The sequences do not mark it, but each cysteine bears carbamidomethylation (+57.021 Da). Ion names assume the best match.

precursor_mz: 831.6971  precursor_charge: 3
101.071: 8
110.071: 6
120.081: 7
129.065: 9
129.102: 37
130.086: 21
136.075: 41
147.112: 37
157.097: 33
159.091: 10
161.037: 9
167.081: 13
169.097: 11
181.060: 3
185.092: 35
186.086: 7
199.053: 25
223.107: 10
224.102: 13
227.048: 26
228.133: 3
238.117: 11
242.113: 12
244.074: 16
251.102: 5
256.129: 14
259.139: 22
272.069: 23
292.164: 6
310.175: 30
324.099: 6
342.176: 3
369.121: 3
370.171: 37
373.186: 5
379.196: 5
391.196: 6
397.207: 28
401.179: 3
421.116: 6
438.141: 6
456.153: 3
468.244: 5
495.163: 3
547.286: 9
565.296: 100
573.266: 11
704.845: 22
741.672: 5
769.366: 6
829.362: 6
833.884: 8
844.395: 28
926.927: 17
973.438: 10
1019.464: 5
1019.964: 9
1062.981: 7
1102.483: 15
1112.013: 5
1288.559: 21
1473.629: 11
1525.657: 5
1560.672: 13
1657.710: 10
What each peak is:
147.112  y1 +K
310.175  y2 +Y
397.207  y3 +S
468.244  y4 +A
565.296  y5 +P
704.845  y12^2
769.366  y13^2 +E
833.884  y14^2 +E
926.927  y15^2 +W
1019.464  y17^2 +GQ
1062.981  y18^2 +S
272.069  b2 +CQ[Ammonia-loss]
369.121  b3 +P
456.153  b4 +S
129.102  y1-H2O
130.086  y1-NH3
292.164  y2-H2O
379.196  y3-H2O
547.286  y5-H2O
438.141  b4-H2O
495.163  b5-H2O
244.074  a2
157.097  int. PS-CO
167.081  int. PS-H2O
169.097  int. PA
185.092  int. PS
186.086  int. GQ
223.107  int. SY-CO
224.102  int. PSG-H2O
238.117  int. PAS-H2O
242.113  int. PSG
251.102  int. SY
256.129  int. PAS
370.171  int. PSGQ
101.071  Imm-Q
136.075  Imm-Y
159.091  Imm-W
1019.964  y17^2 iso1
Matches:
#1 CQ[Ammonia-loss]PSGQWEEPRITCTDPASYK (likely, 75%)
#2 something unlisted (long shot, 25%)

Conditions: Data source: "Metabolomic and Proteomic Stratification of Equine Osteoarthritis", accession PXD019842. Sample from Equus caballus. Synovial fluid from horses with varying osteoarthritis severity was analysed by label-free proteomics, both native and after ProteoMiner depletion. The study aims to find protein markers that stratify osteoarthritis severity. Experimental condition: material: synovial fluid; extract: ProteoMiner depleted. Digestion was done with trypsin. The instrument was Q Exactive.